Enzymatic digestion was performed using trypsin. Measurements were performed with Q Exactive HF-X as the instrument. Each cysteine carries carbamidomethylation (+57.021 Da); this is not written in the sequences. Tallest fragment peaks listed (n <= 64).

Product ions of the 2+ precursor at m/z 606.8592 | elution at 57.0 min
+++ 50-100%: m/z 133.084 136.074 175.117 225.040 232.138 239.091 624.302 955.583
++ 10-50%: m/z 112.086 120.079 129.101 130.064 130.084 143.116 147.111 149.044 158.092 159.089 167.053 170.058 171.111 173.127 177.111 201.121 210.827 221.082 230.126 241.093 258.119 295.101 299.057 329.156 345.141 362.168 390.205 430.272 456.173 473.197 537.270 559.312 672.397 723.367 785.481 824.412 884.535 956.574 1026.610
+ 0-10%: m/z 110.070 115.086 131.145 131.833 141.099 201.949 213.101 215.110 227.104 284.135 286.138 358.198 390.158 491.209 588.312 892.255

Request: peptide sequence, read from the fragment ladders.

Precursor at m/z 606.8592 and 2+, hence neutral mass 1211.704 Da.

From a start of water plus a proton (19.018), the y ions read from the C-terminal end:
y1 175.117: +156.099 = R
y? 430.272: +255.155 = a mass that would fit R + V
y? 559.312: +129.040 = E
y? 672.397: +113.085 = L/I
y? 785.481: +113.084 = L/I
y? 884.535: +99.054 = V
y? 955.583: +71.048 = A
y? 1026.610: +71.027 = A
Last y ion to MH+: 186.10 = W

b series, read from the N-terminus, beginning at a proton (1.007):
b2 258.119: +257.112 = a mass that would fit A + W, or E + Q
b3 329.156: +71.037 = A

Result: WAAVLLE<255.155>R, incomplete where a mass is shown. Leu and Ile weigh the same, so both are written L.

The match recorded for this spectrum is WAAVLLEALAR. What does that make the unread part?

255.155 Da is ALA, whose residues add up to 255.158.
Whole peptide: calculated 1211.703 Da, measured 1211.704.

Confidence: confident, 99%
Identified fragments:
y1+ 175.12
y4+ 430.27
y5+ 559.31
y6+ 672.40
y7+ 785.48
y8+ 884.54
y9+ 955.58
y10+ 1026.61
b2+ 258.12
b3+ 329.16
y1-NH3+ 158.09
a2+ 230.13
immonium R-NH3 112.09
immonium W 159.09